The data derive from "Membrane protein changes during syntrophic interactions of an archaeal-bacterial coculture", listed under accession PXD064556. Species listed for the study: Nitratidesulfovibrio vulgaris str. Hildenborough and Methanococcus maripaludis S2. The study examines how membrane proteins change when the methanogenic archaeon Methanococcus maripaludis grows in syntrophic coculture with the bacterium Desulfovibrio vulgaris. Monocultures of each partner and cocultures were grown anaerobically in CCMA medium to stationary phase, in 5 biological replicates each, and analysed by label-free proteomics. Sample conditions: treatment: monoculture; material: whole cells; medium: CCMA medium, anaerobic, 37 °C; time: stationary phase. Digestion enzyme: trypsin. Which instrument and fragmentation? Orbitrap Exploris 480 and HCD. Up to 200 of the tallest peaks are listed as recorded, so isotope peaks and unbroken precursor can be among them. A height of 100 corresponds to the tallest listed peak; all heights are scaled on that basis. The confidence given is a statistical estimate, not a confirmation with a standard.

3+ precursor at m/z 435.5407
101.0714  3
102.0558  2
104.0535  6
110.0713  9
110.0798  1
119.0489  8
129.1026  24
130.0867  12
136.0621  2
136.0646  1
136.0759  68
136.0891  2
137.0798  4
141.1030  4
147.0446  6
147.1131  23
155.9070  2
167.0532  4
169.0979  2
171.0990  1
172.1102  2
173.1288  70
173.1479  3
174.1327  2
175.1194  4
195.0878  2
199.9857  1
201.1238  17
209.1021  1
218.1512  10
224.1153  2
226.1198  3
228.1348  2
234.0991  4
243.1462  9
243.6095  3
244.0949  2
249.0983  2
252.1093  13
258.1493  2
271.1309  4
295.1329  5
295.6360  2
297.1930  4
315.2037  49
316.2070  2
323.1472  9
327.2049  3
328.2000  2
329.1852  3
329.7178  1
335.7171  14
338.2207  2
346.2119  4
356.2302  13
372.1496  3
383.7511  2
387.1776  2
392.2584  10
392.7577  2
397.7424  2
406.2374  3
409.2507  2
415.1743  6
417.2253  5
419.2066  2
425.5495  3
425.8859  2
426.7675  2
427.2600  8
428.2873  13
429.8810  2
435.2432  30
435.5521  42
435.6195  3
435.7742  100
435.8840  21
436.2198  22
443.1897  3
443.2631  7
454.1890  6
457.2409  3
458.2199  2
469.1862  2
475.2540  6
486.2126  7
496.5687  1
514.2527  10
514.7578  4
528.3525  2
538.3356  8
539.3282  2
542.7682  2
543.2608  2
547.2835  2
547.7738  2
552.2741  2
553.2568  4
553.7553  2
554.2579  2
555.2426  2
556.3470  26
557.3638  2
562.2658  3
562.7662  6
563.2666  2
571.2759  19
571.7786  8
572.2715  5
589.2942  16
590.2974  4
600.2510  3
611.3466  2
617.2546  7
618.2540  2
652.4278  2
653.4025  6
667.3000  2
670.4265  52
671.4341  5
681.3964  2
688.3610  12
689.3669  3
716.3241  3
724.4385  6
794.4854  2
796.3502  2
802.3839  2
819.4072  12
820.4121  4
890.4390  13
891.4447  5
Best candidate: YGGHAMVNEQAK
Confidence: confident
Could also be: none found
Modified residues: none | Calculated mass: 1303.5979 Da | Error: +1.8 ppm | Share of listed intensity explained: 36% | Cleavages seen: 11 of 11 | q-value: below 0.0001 | From protein: Acetylglutamate kinase (argB, Q6M154) | Measured neutral mass: 1303.600 Da
Peak identities:
| m/z | ion |
|---|---|
| 136.08 | immonium Y |
| 129.10 | y1-H2O |
| 147.11 | y1 |
| 571.28 | y11^2 |
| 201.12 | y2-NH3 |
| 589.29 | y5 |
| 252.11 | GGH internal |
| 890.44 | y8 |
| 688.36 | y6 |
| 130.09 | y1-NH3 |
| 819.41 | y7 |
| 218.15 | y2 |
| 514.25 | y9^2 |
| 110.07 | immonium H |
| 323.15 | GGHA internal |
| 571.78 | y11^2 13C |
| 617.25 | b6 |
| 486.21 | b5 |
| 475.25 | y4 |
| 104.05 | immonium M |
| 562.77 | y11-NH3^2 |
| 415.17 | b4 |
| 891.44 | y8 13C |
| 572.27 | y5-NH3 |
| 137.08 | immonium Y 13C |
| 590.30 | y5 13C |
| 514.76 | y9^2 13C |
| 346.21 | y3 |
| 820.41 | y7 13C |
| 689.37 | y6 13C |
| 457.24 | y4-H2O |
| 716.32 | b7 |
| 101.07 | immonium Q |
| 562.27 | y11-H2O^2 |
| 329.19 | y3-NH3 |
| 443.19 | NEQA internal |
| 243.61 | b5^2 |
| 458.22 | y4-NH3 |
| 563.27 | y11-NH3^2 13C |
| 542.77 | y10^2 |
| 102.06 | immonium E |
| 618.25 | b6 13C |
| 328.20 | y3-H2O |
| 387.18 | a4 |
| 802.38 | y7-NH3 |
Probably mixed in: SLNKIPAK, charge 2, m/z 435.78; its peaks: y3 315.20, y4 428.29, b4 443.26, b5 556.35, b6 653.40, y6 670.43, b7 724.44